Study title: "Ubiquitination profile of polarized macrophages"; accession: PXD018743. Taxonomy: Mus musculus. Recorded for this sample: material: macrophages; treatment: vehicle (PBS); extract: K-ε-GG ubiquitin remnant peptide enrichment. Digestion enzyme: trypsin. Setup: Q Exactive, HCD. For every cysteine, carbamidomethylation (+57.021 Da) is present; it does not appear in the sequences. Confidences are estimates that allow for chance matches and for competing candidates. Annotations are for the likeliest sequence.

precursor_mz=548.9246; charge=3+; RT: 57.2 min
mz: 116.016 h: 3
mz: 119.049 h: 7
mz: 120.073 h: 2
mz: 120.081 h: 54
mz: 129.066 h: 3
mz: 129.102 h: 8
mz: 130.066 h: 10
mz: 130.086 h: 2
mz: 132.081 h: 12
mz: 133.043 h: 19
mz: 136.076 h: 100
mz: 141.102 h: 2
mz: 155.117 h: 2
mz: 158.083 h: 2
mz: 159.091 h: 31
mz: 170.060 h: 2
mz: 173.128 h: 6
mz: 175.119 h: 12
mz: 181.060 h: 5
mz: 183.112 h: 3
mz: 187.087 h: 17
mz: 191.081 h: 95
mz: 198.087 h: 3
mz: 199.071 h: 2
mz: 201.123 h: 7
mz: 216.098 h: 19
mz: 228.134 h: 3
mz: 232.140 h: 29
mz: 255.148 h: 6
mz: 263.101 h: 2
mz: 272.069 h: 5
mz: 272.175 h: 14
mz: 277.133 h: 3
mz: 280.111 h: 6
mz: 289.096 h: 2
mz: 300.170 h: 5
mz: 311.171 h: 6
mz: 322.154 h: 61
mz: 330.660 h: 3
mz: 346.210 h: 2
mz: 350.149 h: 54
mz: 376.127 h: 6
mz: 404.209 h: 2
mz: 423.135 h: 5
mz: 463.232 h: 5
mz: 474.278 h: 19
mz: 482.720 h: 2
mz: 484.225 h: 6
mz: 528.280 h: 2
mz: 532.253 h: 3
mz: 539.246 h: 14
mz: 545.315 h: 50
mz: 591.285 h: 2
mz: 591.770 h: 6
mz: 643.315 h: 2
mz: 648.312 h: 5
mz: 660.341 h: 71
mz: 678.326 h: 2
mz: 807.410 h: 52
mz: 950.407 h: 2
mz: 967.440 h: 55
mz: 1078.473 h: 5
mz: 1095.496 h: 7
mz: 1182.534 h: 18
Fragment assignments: y1 at 175.12 | y2 at 232.14 | y3 at 474.28 | y4 at 545.32 | y5 at 660.34 | y6 at 807.41 | y6++ at 404.21 | y7 at 967.44 | y7++ at 484.23 | y8 at 1095.50 | y9 at 1182.53 | y9++ at 591.77 | y10++ at 648.31 | b2 at 350.15 | b3 at 463.23 | b5 at 678.33 | y5-NH3 at 643.32 | y7-NH3 at 950.41 | y8-NH3 at 1078.47 | y8-H2O++ at 539.25 | b4-H2O at 532.25 | a2 at 322.15 | internal-LS-CO at 173.13 | internal-LS-H2O at 183.11 | internal-SQ-H2O at 198.09 | internal-LS at 201.12 | internal-SQ at 216.10 | internal-FD at 263.10 | internal-WL-CO at 272.18 | internal-QC at 289.10 | internal-WL at 300.17 | internal-SQC at 376.13 | internal-CFD at 423.14 | Imm-F at 120.08 | Imm-C(cam) at 133.04 | Imm-Y at 136.08 | Imm-W at 159.09
Sequence: YWLSQCFDAK(gg)GR - 0.99
Mods: a diglycine remnant of ubiquitin on K10 | Monoisotopic mass: 1643.7515 Da | Error: +0.3 ppm | Matched intensity: 78% | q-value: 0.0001 | Residues the ladder does not order: Y1-W2